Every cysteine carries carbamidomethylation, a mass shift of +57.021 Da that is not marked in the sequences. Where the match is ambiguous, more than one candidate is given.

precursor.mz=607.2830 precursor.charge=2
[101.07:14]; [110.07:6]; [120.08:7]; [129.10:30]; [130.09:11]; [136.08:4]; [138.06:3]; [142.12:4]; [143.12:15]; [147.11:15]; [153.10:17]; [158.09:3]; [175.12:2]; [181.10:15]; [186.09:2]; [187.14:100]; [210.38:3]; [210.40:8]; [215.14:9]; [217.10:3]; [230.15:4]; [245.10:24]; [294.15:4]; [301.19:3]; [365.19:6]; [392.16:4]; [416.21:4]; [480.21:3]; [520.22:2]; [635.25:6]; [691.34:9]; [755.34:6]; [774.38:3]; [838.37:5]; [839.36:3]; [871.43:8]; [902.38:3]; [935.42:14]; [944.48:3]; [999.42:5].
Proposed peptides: {"TLPM(ox)FQDAM(ox)K": "99%"}
Molecular formula: C52H84N12O17S2
Explained intensity: 75%
Bond coverage: 7 of 9
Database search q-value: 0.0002
Precursor neutral mass: 1212.551 Da
Order not shown by the fragments: T1-L2, F5-Q6
Peak identities:
a2 187.14
y1-H2O 129.10
int(PM(ox)) 245.10
y1 147.11
y8-CH4SO 935.42
immonium Q 101.07
y1-NH3 130.09
b2 215.14
y6-CH4SO 691.34
immonium F 120.08
y6 755.34
int(PM(ox)FQD) 635.25
y3 365.19
y7-CH4SO 838.37
y8 999.42
y2 294.15
y2-CH4SO 230.15
int(PM(ox)F) 392.16
y4-CH4SO 416.21
int(PM(ox)-CO) 217.10
y3-CH4SO 301.19
y7 902.38
y4 480.21
int(PM(ox)FQ) 520.22

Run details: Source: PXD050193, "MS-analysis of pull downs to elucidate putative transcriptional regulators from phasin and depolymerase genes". The specimen is from Cupriavidus necator H16. Promoter pull-down assays with crude protein extracts of a Ralstonia eutropha (Cupriavidus necator) H16-derived PHA copolymer-producing strain were used to find putative transcriptional regulators of the phasin gene phaP1 and the depolymerase genes phaZ3 and phaZ5. Extracts came from the growth phase (24 h, basal PHA) and the PHA-accumulation phase (72 h) on canola oil. Biotinylated promoter DNA on streptavidin magnetic beads pulled down proteins from French-press lysates. Eluates were separated by SDS-PAGE, then in-gel reduced, alkylated and trypsin-digested, and desalted on C18 StageTips. Analysis used a 50 cm C18 nanoLC column on a Q Exactive HF, DDA top10 HCD. Recorded for this sample: strain: Re2058/pCB113 (derived from H16); material: promoter pull-down eluate from crude protein extract; medium: mineral salts medium with canola oil and urea; treatment: promoter DNA pull-down. Digestion enzyme: trypsin. The instrument used was Q Exactive HF. Note that fragments of known charge are reported as if singly charged.